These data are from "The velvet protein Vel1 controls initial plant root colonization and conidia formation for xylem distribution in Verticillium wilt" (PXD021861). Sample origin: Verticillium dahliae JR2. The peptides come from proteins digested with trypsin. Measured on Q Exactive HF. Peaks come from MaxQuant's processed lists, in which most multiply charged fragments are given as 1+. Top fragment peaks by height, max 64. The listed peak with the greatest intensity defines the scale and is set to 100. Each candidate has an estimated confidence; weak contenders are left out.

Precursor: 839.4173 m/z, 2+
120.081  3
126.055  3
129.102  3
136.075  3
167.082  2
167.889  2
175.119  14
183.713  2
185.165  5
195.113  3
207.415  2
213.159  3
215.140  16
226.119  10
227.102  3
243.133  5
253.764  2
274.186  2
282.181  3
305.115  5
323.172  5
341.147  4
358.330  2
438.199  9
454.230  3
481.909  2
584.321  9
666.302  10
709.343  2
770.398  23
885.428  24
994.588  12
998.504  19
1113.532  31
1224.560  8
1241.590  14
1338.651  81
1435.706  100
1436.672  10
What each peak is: 175.119 = y1; 274.186 = y2; 584.321 = y4; 770.398 = y5; 885.428 = y6; 998.504 = y7; 1113.532 = y8; 1338.651 = y10; 1435.706 = y11; 243.133 = b2; 1241.590 = b10; 709.343 = y11-H2O++; 1224.560 = b10-NH3; 215.140 = a2; 195.113 = PP internal; 226.119 = PQ internal; 323.172 = PPQ internal; 341.147 = PQD internal; 438.199 = PPQD internal; 454.230 = PQDI internal; 120.081 = imm F; 136.075 = imm Y
Likeliest peptide: ELPPQDIDWFYVR
Match confidence: almost certain
PTMs: none; Error: +0.1 ppm; Intensity explained: 84%; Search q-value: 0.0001; Protein: 40S ribosomal protein S19 (BJF96_g7062, A0A2J8BY13); Protein positions: 45-57; Species: Verticillium dahliae; Residues whose order the peaks leave open: E1-L2, P4-Q5